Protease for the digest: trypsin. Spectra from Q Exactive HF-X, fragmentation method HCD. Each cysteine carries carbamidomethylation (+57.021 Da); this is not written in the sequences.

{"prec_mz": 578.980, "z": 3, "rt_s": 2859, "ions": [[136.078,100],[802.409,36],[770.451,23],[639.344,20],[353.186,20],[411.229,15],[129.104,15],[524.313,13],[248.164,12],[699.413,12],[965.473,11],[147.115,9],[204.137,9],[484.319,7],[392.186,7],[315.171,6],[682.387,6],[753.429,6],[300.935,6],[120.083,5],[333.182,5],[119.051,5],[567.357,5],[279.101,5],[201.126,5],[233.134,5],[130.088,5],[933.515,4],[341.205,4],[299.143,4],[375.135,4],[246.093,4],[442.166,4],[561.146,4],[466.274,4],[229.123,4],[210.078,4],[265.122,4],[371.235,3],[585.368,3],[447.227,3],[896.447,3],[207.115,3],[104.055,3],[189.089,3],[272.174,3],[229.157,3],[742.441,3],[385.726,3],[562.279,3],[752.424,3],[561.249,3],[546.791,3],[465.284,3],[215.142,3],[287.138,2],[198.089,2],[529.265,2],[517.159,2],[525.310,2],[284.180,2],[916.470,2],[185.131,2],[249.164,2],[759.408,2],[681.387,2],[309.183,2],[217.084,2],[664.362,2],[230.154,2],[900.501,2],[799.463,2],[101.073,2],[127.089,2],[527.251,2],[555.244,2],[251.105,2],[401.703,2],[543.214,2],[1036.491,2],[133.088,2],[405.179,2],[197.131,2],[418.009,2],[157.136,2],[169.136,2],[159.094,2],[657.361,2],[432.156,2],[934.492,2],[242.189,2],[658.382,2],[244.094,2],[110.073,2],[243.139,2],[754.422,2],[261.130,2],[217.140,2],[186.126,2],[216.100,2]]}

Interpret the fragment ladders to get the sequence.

Precursor at m/z 578.980 and 3+, hence neutral mass 1733.918 Da.

y-ion ladder, read starting at the C-terminus, from H2O plus a proton (19.018):
y1 147.115: +128.097 = K
y2 248.164: +101.049 = T
y3 411.229: +163.065 = Y
y4 524.313: +113.084 = L/I
y5 639.344: +115.031 = D
y6 802.409: +163.065 = Y
y7 965.473: +163.064 = Y
Last y -> MH+ (whole peptide): 769.45 = a gap (residues unknown)

b ions read from the N-terminal end; the starting point is a proton (1.007):
b2 242.189: +241.182 = possibly K + L/I
b3 371.235: +129.046 = E
b4 484.319: +113.084 = L/I
b5 585.368: +101.049 = T
b6 699.413: +114.045 = N
b7 770.451: +71.038 = A
b8 933.515: +163.064 = Y

Putting the steps together: <241.182>ELTNAYYDLYTK. This is not a full sequence. I and L are not distinguished.

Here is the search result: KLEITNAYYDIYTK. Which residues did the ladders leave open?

KL weighs 241.179, for the gap of 241.182.
Calculated mass 1733.888 Da; observed 1733.918 Da.

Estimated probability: 99%
Assigned peaks:
147.115	y1 +K
248.164	y2 +T
411.229	y3 +Y
524.313	y4 +I
639.344	y5 +D
802.409	y6 +Y
401.703	y6++
965.473	y7 +Y
242.189	b2 +KL
371.235	b3 +E
484.319	b4 +I
585.368	b5 +T
699.413	b6 +N
770.451	b7 +A
385.726	b7++
933.515	b8 +Y
129.104	y1-H2O
130.088	y1-NH3
230.154	y2-H2O
567.357	b5-H2O
284.180	b5-H2O++
682.387	b6-NH3
341.205	b6-H2O++
753.429	b7-NH3
197.131	int IT-H2O
198.089	int TN-H2O
201.126	int DI-CO
215.142	int IT
216.100	int TN
229.123	int DI
243.139	int LE
251.105	int YD-CO
265.122	int YT
279.101	int YD
287.138	int TNA
392.186	int YDI
442.166	int YYD
136.078	immonium Y